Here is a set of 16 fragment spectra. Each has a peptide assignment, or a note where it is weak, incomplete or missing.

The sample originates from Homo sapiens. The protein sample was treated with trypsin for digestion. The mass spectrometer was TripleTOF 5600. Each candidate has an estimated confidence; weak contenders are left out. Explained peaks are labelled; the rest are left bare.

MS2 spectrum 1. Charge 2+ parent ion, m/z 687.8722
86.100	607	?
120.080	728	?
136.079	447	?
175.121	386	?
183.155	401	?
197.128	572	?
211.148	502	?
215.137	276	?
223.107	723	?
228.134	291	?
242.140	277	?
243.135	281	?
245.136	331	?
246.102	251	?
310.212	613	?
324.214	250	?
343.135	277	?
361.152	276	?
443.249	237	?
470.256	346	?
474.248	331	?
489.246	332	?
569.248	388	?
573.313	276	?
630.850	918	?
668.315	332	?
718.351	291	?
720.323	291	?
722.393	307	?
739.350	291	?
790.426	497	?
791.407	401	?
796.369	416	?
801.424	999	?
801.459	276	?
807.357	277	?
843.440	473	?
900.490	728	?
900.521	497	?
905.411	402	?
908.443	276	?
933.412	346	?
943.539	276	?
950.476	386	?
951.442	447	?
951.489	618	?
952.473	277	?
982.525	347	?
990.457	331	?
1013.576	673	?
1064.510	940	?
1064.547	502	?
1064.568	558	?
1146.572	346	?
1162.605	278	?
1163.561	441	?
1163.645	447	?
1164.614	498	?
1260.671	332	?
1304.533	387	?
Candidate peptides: unidentified

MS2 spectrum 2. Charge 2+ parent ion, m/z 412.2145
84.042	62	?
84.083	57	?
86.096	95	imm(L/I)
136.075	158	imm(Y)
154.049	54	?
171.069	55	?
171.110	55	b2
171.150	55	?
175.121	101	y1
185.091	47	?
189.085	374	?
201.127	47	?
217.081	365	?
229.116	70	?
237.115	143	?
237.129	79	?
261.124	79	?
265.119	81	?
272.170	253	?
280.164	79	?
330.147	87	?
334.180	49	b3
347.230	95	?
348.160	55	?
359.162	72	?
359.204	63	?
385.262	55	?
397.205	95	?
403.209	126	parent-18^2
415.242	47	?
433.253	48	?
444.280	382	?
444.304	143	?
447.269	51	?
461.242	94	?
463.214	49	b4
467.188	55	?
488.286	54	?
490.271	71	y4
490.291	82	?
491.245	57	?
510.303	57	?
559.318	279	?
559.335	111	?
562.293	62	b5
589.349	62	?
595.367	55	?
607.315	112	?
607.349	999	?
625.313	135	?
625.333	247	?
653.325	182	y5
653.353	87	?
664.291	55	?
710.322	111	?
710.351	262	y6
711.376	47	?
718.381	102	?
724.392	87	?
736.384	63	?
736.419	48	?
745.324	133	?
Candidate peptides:
1. LGYEVSR (fair, 80%)

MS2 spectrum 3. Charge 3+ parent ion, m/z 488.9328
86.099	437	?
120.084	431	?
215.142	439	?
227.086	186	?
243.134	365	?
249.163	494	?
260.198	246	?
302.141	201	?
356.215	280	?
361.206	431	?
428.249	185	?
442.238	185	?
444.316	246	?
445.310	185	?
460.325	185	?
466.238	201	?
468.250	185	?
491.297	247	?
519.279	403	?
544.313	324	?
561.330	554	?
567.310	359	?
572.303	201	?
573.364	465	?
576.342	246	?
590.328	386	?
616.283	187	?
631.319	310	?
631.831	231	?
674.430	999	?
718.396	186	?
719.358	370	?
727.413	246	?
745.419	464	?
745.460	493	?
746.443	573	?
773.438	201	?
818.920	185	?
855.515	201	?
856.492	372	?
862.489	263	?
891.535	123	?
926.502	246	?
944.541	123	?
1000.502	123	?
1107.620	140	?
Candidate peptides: unassigned

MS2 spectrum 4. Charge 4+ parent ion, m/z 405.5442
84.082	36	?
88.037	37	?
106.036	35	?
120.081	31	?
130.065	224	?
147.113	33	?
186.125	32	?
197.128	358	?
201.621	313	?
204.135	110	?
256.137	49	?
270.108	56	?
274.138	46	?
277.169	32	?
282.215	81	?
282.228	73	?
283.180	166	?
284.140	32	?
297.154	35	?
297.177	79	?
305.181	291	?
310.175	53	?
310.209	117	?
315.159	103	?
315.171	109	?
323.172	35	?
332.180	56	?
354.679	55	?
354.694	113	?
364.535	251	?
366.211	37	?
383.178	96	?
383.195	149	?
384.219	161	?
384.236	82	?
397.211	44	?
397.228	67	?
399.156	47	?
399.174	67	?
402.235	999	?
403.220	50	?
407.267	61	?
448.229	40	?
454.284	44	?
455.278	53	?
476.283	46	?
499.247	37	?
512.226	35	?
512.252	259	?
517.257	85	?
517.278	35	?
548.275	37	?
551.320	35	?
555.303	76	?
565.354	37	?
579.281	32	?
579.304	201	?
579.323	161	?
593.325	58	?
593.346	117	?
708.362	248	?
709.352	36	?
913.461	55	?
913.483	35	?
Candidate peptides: no peptide assigned

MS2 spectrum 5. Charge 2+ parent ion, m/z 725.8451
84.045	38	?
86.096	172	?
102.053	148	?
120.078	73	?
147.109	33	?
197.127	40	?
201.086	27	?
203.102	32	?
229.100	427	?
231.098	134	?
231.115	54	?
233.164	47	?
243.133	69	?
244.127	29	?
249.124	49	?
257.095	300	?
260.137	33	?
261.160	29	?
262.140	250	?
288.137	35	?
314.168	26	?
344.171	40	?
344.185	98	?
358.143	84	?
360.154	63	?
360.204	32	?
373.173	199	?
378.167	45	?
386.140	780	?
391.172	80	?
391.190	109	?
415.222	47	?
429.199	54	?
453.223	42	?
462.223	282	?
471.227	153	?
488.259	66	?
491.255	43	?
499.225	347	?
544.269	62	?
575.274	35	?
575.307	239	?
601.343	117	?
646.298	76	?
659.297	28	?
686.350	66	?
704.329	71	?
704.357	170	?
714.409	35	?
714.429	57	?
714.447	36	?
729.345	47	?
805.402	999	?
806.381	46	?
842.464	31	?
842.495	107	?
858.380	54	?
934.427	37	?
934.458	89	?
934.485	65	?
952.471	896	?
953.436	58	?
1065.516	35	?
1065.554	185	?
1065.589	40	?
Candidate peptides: no confident match

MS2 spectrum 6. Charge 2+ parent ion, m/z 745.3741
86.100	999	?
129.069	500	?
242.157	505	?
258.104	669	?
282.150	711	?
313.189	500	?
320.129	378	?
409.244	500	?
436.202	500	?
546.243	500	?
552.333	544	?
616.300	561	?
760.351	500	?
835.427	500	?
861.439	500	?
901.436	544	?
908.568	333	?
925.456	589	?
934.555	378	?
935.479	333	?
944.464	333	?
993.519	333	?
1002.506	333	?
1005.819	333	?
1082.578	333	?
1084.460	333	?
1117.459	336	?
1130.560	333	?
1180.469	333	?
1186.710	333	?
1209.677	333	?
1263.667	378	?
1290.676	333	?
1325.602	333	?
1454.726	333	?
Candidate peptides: no reliable match

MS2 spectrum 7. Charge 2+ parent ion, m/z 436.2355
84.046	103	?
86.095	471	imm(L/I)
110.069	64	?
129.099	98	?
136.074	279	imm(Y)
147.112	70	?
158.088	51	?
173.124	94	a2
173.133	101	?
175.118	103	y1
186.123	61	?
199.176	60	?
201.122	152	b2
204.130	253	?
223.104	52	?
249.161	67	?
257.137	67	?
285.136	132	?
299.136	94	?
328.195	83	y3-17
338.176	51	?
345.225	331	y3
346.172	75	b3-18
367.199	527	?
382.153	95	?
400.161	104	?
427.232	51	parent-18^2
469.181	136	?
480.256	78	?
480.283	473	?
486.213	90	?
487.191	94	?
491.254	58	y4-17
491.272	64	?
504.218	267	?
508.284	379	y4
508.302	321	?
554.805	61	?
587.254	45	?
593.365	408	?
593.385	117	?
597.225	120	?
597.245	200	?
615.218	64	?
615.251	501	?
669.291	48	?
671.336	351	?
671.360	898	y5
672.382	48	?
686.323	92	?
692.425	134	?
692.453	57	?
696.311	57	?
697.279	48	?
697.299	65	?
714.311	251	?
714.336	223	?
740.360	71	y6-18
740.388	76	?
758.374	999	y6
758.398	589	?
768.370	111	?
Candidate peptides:
1. LSYYGLR (good, 90%)

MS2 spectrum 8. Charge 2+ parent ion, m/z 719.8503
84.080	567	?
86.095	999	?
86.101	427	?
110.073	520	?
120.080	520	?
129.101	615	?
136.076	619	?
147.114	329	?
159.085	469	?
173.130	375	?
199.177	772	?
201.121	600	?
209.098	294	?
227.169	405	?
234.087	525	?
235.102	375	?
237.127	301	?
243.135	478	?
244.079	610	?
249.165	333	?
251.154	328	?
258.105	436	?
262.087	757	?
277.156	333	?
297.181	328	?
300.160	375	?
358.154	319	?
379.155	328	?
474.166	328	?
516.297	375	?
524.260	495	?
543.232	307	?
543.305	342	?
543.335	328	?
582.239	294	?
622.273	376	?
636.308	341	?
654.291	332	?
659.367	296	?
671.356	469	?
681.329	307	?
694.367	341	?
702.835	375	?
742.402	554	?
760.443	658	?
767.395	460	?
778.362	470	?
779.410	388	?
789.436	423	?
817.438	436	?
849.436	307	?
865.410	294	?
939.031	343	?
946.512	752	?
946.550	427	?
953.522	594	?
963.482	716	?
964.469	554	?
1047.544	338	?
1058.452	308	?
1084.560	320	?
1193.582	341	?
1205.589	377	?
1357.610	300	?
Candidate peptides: unknown

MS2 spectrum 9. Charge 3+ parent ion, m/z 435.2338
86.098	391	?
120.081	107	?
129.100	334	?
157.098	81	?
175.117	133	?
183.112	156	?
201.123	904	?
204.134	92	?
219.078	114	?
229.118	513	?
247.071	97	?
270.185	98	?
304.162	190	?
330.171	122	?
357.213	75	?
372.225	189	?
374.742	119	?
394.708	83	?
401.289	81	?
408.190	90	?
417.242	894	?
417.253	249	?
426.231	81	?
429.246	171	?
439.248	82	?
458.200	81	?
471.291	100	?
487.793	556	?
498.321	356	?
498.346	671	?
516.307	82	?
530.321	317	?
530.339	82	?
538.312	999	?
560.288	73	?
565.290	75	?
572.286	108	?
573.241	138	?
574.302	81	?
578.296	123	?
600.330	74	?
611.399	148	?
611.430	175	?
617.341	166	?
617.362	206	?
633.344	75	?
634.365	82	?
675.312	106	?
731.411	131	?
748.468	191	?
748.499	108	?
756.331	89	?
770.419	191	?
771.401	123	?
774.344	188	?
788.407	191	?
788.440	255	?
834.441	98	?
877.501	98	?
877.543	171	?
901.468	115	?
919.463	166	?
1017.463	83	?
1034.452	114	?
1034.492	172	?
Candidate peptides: unknown

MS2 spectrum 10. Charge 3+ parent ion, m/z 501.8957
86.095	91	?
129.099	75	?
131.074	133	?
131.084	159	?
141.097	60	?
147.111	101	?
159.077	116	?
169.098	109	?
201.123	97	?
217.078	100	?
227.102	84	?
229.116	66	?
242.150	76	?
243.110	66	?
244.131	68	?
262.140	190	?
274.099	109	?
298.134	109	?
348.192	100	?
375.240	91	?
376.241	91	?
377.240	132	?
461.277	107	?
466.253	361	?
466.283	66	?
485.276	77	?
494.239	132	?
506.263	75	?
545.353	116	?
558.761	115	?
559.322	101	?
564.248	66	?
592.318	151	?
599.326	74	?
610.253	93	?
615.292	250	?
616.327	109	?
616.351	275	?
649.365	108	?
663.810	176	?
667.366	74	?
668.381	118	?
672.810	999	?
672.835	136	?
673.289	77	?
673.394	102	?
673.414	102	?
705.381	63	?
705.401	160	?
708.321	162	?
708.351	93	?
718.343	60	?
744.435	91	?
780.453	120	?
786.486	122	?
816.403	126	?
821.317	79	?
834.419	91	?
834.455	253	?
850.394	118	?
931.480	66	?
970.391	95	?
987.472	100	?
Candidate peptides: no confident match

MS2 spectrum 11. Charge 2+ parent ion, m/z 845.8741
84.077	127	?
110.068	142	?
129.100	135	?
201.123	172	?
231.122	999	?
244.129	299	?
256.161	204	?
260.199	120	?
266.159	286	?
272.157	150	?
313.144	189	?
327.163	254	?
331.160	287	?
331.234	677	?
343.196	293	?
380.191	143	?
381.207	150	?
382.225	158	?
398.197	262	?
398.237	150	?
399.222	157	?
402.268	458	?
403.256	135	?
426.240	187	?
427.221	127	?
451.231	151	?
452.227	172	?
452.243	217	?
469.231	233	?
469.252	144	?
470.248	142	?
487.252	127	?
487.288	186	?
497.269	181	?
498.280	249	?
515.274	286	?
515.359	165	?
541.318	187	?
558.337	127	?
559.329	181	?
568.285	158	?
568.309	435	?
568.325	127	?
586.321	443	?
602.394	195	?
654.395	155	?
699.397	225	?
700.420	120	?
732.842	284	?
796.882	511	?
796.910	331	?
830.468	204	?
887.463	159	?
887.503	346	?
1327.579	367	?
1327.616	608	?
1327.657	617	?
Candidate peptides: not identified

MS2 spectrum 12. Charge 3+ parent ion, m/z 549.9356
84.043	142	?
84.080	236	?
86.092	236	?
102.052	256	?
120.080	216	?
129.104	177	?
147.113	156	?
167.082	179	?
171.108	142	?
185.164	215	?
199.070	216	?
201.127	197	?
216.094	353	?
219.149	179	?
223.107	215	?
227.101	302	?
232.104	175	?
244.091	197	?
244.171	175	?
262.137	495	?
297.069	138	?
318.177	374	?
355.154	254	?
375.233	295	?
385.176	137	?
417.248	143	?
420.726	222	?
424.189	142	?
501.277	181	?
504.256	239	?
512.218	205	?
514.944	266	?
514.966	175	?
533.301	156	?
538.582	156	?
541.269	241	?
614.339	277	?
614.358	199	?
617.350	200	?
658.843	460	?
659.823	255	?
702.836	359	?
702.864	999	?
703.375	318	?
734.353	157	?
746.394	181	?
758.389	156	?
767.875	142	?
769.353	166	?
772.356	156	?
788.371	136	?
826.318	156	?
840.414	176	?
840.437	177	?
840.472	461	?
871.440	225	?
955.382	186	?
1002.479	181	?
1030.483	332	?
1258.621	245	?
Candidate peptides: not identified

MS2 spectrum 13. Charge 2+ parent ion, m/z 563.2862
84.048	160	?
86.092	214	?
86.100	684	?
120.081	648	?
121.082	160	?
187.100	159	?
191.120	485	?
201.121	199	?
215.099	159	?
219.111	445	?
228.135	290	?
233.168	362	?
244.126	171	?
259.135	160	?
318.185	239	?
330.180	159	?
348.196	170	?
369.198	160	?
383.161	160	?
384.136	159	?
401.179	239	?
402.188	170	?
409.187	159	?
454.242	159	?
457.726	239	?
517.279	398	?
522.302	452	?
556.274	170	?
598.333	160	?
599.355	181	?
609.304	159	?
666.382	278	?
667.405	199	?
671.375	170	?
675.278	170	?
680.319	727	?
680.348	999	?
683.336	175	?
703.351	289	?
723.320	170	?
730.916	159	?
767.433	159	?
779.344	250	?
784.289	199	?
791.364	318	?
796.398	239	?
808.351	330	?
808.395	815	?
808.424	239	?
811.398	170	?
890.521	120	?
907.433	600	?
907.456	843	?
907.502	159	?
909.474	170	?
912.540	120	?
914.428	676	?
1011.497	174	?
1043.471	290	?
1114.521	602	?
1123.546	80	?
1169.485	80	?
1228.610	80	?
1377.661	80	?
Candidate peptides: no peptide assigned

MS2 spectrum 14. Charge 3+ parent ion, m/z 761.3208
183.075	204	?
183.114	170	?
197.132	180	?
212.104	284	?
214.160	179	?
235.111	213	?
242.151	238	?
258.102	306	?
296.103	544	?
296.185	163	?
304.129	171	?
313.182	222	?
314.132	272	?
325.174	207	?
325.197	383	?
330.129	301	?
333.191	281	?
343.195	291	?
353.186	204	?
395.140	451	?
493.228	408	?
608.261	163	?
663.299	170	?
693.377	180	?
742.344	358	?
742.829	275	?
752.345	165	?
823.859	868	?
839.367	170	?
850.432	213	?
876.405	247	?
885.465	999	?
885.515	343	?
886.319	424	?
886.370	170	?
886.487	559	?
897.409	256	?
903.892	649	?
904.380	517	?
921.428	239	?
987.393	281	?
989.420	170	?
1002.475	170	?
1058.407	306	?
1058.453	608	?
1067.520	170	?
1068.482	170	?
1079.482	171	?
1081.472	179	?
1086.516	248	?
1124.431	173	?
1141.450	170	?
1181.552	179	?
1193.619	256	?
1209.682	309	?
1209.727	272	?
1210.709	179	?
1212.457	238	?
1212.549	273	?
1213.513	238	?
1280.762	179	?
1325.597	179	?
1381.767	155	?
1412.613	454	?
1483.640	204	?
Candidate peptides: no reliable match

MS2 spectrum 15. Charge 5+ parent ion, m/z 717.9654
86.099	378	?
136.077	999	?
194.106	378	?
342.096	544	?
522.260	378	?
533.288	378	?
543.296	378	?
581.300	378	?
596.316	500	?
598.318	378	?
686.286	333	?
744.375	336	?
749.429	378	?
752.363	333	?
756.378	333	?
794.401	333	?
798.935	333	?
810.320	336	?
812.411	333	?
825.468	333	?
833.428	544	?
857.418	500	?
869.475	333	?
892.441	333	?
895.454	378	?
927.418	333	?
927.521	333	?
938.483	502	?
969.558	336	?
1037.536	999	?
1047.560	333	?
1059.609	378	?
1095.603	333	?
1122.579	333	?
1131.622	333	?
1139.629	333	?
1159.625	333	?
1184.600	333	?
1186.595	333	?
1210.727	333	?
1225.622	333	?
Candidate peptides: no reliable match

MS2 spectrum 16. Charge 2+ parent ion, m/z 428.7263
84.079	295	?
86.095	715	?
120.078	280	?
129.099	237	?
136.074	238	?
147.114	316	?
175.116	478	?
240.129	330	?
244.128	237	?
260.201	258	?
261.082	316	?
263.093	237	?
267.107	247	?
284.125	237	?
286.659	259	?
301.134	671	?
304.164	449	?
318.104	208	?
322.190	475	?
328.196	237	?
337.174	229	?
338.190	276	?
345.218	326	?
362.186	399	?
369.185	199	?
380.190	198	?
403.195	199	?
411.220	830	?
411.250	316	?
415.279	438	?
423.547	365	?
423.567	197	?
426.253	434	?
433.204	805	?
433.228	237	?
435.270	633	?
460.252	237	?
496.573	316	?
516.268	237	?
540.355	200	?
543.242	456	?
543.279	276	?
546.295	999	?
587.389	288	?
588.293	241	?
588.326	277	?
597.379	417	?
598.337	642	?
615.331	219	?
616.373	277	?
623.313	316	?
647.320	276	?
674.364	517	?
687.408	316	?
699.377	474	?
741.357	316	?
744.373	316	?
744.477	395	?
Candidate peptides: not identified